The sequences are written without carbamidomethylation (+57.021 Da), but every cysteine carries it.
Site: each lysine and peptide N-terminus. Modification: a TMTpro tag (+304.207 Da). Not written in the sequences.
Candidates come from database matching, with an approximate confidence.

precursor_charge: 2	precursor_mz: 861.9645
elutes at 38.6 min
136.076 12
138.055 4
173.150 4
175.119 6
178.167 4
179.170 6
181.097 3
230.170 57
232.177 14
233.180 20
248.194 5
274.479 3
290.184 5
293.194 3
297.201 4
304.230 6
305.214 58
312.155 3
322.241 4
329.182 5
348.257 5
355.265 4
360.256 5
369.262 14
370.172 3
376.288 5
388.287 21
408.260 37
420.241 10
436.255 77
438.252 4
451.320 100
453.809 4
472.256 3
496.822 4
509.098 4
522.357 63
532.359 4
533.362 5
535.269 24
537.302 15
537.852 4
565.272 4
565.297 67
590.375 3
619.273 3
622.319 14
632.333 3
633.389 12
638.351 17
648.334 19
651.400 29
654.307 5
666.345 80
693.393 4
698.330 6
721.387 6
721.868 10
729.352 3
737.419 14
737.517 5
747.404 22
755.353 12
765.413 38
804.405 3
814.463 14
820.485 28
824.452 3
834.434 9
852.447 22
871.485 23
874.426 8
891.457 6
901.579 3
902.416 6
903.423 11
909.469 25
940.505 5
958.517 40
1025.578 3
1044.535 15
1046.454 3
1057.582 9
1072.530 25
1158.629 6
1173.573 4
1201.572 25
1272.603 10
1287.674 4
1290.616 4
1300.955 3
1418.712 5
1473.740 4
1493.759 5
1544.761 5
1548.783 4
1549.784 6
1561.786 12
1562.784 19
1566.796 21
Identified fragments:
451.320	y1+
522.357	y2+
651.400	y3+
814.463	y4+
871.485	y5+
958.517	y6+
1057.582	y7+
1158.629	y8+
1287.674	y9+
436.255	b1+
565.297	b2+
666.345	b3+
765.413	b4+
852.447	b5+
909.469	b6+
1072.530	b7+
1201.572	b8+
1272.603	b9+
633.389	y3-H2O+
940.505	y6-H2O+
648.334	b3-H2O+
747.404	b4-H2O+
834.434	b5-H2O+
891.457	b6-H2O+
408.260	a1+
537.302	a2+
638.351	a3+
737.419	a4+
824.452	a5+
1044.535	a7+
1173.573	a8+
136.076	imm. Y
305.214	intact tag
Match: METVSGYEAK
Conf.: confident
Runners-up: none
Elemental formula: C63[13C]14H125N13[15N]4O24S
Theoretical neutral mass: 1721.9155 Da
Precursor mass error: -0.6 ppm
Protein match: Ankyrin repeat domain 13 family, member D (Predicted) (Ankrd13d, A6HYX0)
Taxon: Rattus norvegicus

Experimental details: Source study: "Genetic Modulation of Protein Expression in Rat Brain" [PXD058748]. Organism of origin: Rattus norvegicus. Sample details: material: whole brain. Cleaved with trypsin. Data were collected with HCD fragmentation on Orbitrap Fusion.